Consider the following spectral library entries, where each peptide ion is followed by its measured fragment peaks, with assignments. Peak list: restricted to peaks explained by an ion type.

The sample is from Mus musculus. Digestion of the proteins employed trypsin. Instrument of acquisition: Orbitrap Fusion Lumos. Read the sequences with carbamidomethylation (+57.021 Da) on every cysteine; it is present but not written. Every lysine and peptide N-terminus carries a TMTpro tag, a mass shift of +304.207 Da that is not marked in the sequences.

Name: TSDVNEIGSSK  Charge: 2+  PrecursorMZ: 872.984
305.217/53 whole tag; 451.323/48 y1; 608.326/83 b3;
682.409/98 y4; 707.383/34 b4; 795.494/41 y5;
821.440/43 b5; 950.484/100 b6
Certainty: near certain

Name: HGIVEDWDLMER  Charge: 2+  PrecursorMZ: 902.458
110.072/13 immonium H; 158.094/4 y1-NH3; 159.093/5 immonium W;
175.119/39 y1; 261.091/3 ME internal; 287.138/6 y2-NH3;
302.115/6 DW internal; 304.163/4 y2; 305.216/12 whole tag;
414.280/22 a1; 415.198/5 WDL internal; 417.142/6 DWD internal;
418.178/7 y3-NH3; 435.205/6 y3; 442.275/24 b1;
478.265/11 b6++; 499.298/20 b2; 531.262/4 y4-NH3;
548.288/100 y4; 584.386/9 a3; 612.381/20 b3;
619.816/4 b8-H2O++; 628.816/14 b8++; 646.292/3 y5-NH3;
663.315/8 y5; 685.368/3 b9++; 711.451/9 b4;
840.490/4 b5; 849.396/94 y6; 947.411/3 y7-NH3;
955.529/14 b6; 964.425/16 y7; 1093.469/7 y8;
1192.528/9 y9; 1256.634/7 b8; 1305.625/5 y10;
1362.644/22 y11
Certainty: near certain

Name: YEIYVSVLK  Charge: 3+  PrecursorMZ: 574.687
102.055/2 immonium E; 136.076/91 immonium Y; 159.113/14 VS-CO internal;
169.098/3 VS-H2O internal; 187.109/5 VS internal; 235.145/4 YV-CO internal;
263.141/1 YV internal; 282.705/1 y2++; 305.216/8 whole tag;
332.161/11 YVS-H2O internal; 350.174/1 YVS internal; 440.285/3 a1;
451.322/54 y1; 468.280/13 b1; 564.406/50 y2;
569.328/7 a2; 597.323/76 b2; 663.476/7 y3;
682.412/14 a3; 710.407/100 b3; 750.508/13 y4;
845.478/8 a4; 873.472/39 b4; 972.537/4 b5;
1041.561/15 b6-H2O; 1059.573/2 b6
Certainty: near certain

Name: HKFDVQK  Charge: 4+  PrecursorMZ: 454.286
101.072/12 immonium Q; 110.072/33 immonium H; 120.081/57 immonium F;
221.641/100 b1++; 281.683/8 y2-NH3++; 292.198/16 b2+++;
305.216/92 whole tag; 379.564/59 b4+++; 414.283/11 a1;
437.794/53 b2++; 442.275/30 b1; 451.322/64 y1;
561.369/5 y2-H2O; 562.356/29 y2-NH3; 568.841/61 b4++;
579.384/26 y2
Certainty: very likely

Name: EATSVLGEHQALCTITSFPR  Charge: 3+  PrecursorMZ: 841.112
101.071/33 immonium Q; 110.072/100 immonium H; 120.081/11 immonium F;
175.120/18 y1; 255.146/17 y2-NH3; 266.127/8 HQ internal;
272.173/13 y2; 305.215/12 whole tag; 434.261/12 b1;
505.298/8 b2; 506.277/7 y4; 606.345/10 b3;
607.324/13 y5; 614.834/10 b9++; 675.367/15 b4-H2O;
678.860/17 b10++; 693.375/33 b4; 714.377/14 b11++;
720.406/7 y6; 764.456/9 a5; 774.433/10 b5-H2O;
792.445/32 b5; 821.446/15 y7; 905.530/16 b6;
962.547/13 b7; 981.492/23 y8; 1063.601/7 a8;
1091.594/29 b8; 1094.573/22 y9; 1165.609/40 y10;
1276.645/9 y11-NH3; 1293.667/23 y11; 1430.722/8 y12
Certainty: near certain

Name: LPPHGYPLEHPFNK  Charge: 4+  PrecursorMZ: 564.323
110.072/69 immonium H; 120.081/12 immonium F; 136.076/8 immonium Y;
183.151/6 PL-CO internal; 211.145/5 PL internal; 235.120/8 PH internal;
267.111/6 EH internal; 305.216/26 whole tag; 340.190/10 PLE internal;
375.237/15 b4++; 389.194/5 PPHG internal; 390.306/10 a1;
403.749/44 b5++; 418.301/100 b1; 451.323/51 y1;
477.249/6 PLEH internal; 485.281/14 b6++; 515.354/4 b2;
643.370/6 y8++; 654.875/5 b9++; 712.433/18 y3;
809.490/26 y4
Certainty: near certain